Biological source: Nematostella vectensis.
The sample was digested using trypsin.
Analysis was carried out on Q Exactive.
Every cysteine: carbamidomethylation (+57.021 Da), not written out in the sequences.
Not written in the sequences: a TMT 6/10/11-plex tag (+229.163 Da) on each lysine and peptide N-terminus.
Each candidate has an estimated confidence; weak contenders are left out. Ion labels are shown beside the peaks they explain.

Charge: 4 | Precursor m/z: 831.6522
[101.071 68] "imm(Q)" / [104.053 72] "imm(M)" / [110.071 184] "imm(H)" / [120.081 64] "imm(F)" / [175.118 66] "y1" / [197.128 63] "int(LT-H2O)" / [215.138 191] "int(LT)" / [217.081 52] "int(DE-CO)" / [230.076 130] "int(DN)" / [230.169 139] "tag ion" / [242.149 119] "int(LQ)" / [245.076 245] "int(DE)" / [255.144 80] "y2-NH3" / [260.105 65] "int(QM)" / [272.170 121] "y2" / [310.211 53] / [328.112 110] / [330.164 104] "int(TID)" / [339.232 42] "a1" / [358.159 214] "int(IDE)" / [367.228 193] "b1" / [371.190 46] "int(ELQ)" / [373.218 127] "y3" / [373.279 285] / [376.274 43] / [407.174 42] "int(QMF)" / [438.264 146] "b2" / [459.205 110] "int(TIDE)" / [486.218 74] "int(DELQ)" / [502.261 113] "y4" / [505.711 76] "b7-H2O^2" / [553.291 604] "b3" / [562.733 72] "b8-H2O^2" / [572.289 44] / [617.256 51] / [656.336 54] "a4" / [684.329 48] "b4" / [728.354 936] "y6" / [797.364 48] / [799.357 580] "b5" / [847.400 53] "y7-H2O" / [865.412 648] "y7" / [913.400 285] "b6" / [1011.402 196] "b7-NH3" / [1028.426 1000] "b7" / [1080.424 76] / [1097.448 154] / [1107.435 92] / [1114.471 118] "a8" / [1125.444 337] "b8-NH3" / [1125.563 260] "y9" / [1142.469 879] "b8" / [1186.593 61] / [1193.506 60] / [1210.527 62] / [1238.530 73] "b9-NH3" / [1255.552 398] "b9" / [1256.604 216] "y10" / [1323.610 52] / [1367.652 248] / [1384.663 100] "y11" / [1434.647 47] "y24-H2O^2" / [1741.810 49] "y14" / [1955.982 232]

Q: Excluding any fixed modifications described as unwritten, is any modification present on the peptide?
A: None.

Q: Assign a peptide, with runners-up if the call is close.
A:
1. HADMDNDNLLTIDELQMFIHPEETPR (confidence 0.99)

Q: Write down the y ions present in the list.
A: y1, y2, y3, y4, y6, y7, y9, y10, y11 and y14.

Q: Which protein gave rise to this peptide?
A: Reticulocalbin-3 (NEMVEDRAFT_v1g138173, A7SYP9), residues 118 to 143.